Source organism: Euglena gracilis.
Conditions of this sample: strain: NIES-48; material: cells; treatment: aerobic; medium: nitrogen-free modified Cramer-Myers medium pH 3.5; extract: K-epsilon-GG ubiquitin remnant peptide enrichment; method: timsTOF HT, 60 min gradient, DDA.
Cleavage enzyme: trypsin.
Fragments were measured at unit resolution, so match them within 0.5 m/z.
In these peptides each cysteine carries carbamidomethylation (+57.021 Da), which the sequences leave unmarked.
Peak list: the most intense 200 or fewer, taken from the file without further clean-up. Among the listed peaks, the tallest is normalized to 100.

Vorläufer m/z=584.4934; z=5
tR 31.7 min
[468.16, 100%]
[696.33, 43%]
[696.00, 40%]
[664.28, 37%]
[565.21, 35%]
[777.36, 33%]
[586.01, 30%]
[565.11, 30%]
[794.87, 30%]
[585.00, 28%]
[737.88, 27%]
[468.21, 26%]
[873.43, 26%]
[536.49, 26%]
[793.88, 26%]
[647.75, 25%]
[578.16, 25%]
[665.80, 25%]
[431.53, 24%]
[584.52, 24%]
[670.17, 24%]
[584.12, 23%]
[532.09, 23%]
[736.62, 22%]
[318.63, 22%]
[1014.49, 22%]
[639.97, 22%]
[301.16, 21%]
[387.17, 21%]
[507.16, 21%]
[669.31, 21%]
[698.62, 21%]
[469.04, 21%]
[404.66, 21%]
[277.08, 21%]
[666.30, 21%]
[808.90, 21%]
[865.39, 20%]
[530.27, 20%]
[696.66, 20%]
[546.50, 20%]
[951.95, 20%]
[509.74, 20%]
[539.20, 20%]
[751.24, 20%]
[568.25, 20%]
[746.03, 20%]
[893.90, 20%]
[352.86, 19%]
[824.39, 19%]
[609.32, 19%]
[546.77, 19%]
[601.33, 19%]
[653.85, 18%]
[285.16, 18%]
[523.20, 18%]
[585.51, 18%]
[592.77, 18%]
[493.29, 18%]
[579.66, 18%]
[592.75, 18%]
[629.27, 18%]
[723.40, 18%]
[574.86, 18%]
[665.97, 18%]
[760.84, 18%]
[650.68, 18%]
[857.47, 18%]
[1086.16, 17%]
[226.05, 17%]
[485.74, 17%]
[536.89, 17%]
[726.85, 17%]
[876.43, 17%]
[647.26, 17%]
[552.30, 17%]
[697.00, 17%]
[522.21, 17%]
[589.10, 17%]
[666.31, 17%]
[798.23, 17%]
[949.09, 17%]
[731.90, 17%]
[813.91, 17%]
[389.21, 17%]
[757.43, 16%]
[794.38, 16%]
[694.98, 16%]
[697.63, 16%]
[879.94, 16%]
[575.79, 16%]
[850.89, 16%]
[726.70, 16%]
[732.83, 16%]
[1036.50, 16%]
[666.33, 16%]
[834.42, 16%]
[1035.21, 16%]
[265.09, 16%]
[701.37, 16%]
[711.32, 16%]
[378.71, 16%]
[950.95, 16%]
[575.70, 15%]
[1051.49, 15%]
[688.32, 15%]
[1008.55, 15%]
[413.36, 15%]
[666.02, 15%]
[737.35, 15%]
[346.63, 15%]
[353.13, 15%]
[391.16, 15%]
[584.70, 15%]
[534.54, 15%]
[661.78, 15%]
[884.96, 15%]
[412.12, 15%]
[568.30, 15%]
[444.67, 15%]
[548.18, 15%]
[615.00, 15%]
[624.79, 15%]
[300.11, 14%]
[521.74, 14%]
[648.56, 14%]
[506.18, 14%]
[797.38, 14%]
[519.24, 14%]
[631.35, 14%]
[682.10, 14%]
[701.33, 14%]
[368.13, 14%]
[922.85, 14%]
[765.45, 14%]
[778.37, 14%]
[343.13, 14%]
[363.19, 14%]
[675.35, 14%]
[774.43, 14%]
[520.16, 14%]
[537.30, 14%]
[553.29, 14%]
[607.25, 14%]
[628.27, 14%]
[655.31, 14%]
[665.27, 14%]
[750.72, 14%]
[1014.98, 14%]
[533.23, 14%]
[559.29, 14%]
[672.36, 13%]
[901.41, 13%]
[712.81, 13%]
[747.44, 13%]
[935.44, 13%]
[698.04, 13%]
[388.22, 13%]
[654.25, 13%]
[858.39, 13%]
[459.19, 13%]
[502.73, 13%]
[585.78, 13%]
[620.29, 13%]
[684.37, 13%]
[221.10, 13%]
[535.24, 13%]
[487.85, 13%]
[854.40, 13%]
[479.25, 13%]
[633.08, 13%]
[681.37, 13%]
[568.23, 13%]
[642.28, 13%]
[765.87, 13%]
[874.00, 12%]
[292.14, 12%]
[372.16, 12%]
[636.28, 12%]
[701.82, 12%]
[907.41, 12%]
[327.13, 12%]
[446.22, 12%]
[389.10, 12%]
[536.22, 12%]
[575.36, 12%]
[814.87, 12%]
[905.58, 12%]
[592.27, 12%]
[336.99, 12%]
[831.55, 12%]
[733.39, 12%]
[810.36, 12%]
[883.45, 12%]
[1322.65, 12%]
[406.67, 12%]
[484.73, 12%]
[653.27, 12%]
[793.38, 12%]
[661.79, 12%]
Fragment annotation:
| m/z | ion |
|---|---|
| 468.16 | b4 |
| 664.28 | b6 |
| 565.21 | b5 |
| 777.36 | b7 |
| 793.88 | y15++ |
| 950.95 | y18++ |
| 391.16 | y3 |
| 519.24 | y4 |
| 765.45 | y14++ |
| 778.37 | b7 iso1 |
| 675.35 | y6 |
| 665.27 | b6 iso1 |
| 1014.98 | y19++ |
Possible sequences:
* DTHNPVIIQVSQGGAAFYCGKGVKDEK, probability 99%
Precursor error: -3.0 ppm
Protein: fructose-bisphosphate aldolase (alc, Q42729)
Protein positions: 50-76
Neutral mass: 2917.431 Da
Residues the ladder does not order: D1-N4, V10-Q12, G14-K21, G22-V23, D25-K27